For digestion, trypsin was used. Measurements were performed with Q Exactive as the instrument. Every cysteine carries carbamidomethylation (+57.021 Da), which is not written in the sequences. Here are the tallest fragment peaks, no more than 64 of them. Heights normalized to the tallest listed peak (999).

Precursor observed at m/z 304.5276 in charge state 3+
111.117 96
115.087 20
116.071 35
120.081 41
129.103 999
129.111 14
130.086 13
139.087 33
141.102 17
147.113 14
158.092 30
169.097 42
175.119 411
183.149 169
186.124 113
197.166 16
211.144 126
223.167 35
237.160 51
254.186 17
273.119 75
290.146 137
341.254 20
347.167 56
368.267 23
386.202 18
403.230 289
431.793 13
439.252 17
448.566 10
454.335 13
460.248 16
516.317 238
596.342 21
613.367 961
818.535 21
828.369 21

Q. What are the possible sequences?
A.
  LGKPLIDR, 99%

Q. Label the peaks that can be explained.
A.
y5: 613.367
y1: 175.119
y3: 403.230
y4: 516.317
int PL-CO: 183.149
y2: 290.146
int PL: 211.144
int GK: 186.124
y2-NH3: 273.119
y1-NH3: 158.092
y5-NH3: 596.342
y3-NH3: 386.202
b3-H2O++: 141.102

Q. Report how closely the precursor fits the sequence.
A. Theoretical m/z = 304.5273, thus error = +1.1 ppm.

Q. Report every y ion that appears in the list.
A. y1, y2, y3, y4 and y5.